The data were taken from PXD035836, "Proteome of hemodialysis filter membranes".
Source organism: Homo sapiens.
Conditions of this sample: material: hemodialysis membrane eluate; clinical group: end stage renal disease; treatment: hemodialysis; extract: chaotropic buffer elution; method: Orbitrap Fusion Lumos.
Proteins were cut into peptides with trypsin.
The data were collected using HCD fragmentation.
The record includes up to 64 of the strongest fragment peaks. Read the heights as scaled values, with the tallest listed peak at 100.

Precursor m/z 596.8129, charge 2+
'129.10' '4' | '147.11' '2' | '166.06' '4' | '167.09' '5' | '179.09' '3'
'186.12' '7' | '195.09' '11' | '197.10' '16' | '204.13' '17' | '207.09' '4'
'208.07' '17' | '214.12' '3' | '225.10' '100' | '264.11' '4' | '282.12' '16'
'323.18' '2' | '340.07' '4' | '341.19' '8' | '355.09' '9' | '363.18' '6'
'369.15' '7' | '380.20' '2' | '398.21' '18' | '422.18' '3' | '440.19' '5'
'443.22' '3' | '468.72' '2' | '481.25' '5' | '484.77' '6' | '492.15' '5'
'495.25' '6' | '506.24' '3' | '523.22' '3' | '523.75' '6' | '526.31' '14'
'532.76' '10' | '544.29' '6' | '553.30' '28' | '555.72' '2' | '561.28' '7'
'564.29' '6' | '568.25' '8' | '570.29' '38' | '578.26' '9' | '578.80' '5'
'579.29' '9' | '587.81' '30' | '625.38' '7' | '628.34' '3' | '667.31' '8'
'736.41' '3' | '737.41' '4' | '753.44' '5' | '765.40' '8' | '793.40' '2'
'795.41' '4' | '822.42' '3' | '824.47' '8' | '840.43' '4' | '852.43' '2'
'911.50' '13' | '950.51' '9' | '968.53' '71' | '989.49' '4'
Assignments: 147.11 is y1, 204.13 is y2, 341.19 is y3, 398.21 is y4, 526.31 is y5, 625.38 is y6, 753.44 is y7, 824.47 is y8, 911.50 is y9, 968.53 is y10, 484.77 is y10++, 553.30 is y11++, 225.10 is b2, 282.12 is b3, 369.15 is b4, 440.19 is b5, 568.25 is b6, 667.31 is b7, 795.41 is b8, 852.43 is b9, 989.49 is b10, 495.25 is b10++, 523.75 is b11++, 129.10 is y1-H2O, 186.12 is y2-H2O, 323.18 is y3-H2O, 380.20 is y4-H2O, 736.41 is y7-NH3, 950.51 is y10-H2O, 544.29 is y11-H2O++, 207.09 is b2-H2O, 264.11 is b3-H2O, 422.18 is b5-H2O, 197.10 is a2, 587.81 is p-H2O++, 167.09 is int HG-CO, 195.09 is int HG
Suggested sequence: SHGSAQVKGHGK
Probability: 0.99
Molecular formula: C49H81N19O16
Explained intensity: 72%
Backbone bonds with an ion: 11 of 11
From protein: Hemoglobin subunit alpha (HBA1, P69905)
Protein positions: 50-61
Protein's organism: Homo sapiens
Cleavage: one end was not made by the enzyme